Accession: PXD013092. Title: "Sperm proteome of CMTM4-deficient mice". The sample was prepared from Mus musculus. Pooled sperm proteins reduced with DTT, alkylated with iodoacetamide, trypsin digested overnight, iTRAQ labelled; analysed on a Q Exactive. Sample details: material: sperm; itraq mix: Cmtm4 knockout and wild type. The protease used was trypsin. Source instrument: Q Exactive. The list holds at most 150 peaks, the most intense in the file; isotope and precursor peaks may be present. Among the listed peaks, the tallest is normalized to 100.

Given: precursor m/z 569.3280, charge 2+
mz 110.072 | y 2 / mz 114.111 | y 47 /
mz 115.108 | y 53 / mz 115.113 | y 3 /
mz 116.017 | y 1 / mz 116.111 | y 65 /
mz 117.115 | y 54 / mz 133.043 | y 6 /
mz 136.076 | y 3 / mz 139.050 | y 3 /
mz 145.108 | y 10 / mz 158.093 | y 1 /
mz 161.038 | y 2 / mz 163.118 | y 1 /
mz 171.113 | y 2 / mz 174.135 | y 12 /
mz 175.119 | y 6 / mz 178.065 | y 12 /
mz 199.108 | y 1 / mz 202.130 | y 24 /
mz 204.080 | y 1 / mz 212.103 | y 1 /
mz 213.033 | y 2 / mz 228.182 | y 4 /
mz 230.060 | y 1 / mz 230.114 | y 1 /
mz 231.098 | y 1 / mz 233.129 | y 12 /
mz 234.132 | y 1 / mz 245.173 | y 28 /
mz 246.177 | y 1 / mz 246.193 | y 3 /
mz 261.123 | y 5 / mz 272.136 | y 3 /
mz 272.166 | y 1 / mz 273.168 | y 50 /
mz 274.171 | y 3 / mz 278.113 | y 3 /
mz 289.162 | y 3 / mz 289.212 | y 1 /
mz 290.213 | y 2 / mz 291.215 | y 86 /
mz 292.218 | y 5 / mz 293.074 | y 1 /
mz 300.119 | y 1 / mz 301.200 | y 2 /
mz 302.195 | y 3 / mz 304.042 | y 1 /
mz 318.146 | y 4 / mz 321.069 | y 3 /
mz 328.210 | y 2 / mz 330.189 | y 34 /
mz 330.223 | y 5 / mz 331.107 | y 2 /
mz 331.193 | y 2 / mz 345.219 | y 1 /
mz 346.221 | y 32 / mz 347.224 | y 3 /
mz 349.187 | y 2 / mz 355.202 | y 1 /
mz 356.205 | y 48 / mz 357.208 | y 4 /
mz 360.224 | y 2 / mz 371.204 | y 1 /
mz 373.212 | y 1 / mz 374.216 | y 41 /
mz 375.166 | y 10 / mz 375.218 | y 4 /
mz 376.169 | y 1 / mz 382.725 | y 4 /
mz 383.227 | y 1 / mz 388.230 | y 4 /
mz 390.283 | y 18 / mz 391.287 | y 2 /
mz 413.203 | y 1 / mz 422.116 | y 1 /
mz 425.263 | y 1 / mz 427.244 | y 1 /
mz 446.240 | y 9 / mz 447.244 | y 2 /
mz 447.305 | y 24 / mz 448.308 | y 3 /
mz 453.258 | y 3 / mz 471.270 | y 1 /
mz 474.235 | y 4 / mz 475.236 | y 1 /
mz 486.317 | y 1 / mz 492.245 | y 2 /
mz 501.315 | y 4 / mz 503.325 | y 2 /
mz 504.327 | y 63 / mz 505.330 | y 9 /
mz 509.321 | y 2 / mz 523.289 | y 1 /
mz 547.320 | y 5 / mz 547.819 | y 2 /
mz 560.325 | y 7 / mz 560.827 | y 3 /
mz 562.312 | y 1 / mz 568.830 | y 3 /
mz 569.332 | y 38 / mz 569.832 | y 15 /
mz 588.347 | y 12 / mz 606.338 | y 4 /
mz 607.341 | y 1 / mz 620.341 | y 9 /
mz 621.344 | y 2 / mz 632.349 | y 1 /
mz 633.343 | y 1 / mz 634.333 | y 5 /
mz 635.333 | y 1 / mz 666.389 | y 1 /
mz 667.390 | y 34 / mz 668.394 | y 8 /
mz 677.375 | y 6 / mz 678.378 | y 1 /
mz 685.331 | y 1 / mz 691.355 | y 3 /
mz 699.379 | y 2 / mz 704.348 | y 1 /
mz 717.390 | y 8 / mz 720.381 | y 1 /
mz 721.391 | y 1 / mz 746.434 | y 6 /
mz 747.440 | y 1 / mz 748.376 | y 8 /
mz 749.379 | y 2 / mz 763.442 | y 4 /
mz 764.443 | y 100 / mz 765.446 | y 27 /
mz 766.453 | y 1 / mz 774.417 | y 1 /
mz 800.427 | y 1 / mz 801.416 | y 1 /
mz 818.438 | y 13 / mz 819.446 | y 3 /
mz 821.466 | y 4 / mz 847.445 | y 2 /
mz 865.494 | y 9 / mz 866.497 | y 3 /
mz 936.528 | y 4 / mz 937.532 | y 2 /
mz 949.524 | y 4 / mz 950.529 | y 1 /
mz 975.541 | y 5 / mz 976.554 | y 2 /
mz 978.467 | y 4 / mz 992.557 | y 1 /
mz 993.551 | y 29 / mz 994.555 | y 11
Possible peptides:
1. (+144.10)-GATPYGGVK(+144.10) - 99%
Modified residues: an iTRAQ 4-plex tag on the N-terminus and an iTRAQ 4-plex tag on K9 | Monoisotopic mass: 1136.6433 Da | Precursor error: -1.7 ppm | Bonds covered: 8 of 8 | Protein match: Acetyl-CoA acetyltransferase, mitochondrial (Acat1, Q8QZT1) | Residues: 163-171 | Residues whose order the peaks leave open: none
Identified fragments:
114.111 → reporter
115.108 → reporter
115.113 → reporter
116.111 → reporter
117.115 → reporter
136.076 → immonium Y
145.108 → whole tag
171.113 → internal TP-CO
174.135 → a1
199.108 → internal TP
202.130 → b1
233.129 → internal PY-CO
234.132 → internal PY-CO isotope
245.173 → a2
246.177 → a2 isotope
261.123 → internal PY
273.168 → b2
274.171 → b2 isotope
278.113 → internal YGG
291.215 → y1
292.218 → y1 isotope
318.146 → internal PYG
346.221 → a3
347.224 → a3 isotope
356.205 → b3-H2O
357.208 → b3-H2O isotope
374.216 → b3
375.166 → internal PYGG
375.218 → b3 isotope
376.169 → internal PYGG isotope
382.725 → y6²⁺
383.227 → y6²⁺ isotope
390.283 → y2
391.287 → y2 isotope
447.305 → y3
448.308 → y3 isotope
453.258 → b4-H2O
471.270 → b4
474.235 → internal PYGGV
475.236 → internal PYGGV isotope
486.317 → y4-H2O
504.327 → y4
505.330 → y4 isotope
560.325 → parent-H2O²⁺
560.827 → parent-H2O²⁺ isotope
569.332 → parent²⁺
569.832 → parent²⁺ isotope
606.338 → a5
607.341 → a5 isotope
634.333 → b5
635.333 → b5 isotope
667.390 → y5
668.394 → y5 isotope
691.355 → b6
720.381 → a7
748.376 → b7
749.379 → b7 isotope
764.443 → y6
765.446 → y6 isotope
766.453 → y6 2nd isotope
819.446 → a8
847.445 → b8
865.494 → y7
866.497 → y7 isotope
936.528 → y8
937.532 → y8 isotope